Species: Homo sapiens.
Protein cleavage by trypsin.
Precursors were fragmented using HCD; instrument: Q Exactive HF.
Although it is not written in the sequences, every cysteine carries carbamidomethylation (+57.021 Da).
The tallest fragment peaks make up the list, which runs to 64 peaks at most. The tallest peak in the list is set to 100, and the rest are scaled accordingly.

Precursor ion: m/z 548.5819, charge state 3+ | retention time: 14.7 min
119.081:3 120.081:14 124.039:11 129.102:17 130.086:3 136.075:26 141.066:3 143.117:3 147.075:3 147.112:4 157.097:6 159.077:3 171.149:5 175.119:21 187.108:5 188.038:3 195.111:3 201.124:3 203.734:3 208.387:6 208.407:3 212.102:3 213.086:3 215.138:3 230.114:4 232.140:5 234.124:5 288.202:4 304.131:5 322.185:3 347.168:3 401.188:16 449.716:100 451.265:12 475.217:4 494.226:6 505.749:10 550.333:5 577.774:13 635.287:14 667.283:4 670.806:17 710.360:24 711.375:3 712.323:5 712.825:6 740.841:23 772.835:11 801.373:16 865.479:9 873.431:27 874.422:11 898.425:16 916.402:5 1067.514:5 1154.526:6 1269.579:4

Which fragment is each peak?
175.119  y1
288.202  y2
451.265  y3
550.333  y4
710.360  y5
873.431  y6
505.749  y7++
1067.514  y8
1154.526  y9
577.774  y9++
1269.579  y10
635.287  y10++
670.806  y11++
772.835  y13++
157.097  b2
304.131  b3
347.168  y5-NH3++
129.102  a2
136.075  immonium Y

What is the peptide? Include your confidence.
VGM(ox)ADSGHYCVYIR, 99%

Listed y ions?
y1, y2, y3, y4, y5, y6, y7, y8, y9, y10, y11 and y13.

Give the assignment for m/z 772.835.
m/z 772.835 represents y13++, namely the last 13 residues (GMADSGHYCVYIR), charge 2+.

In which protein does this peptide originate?
Ubl carboxyl-terminal hydrolase 18 (USP18, Q9UMW8), residues 311 to 324.

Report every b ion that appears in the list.
b2 and b3.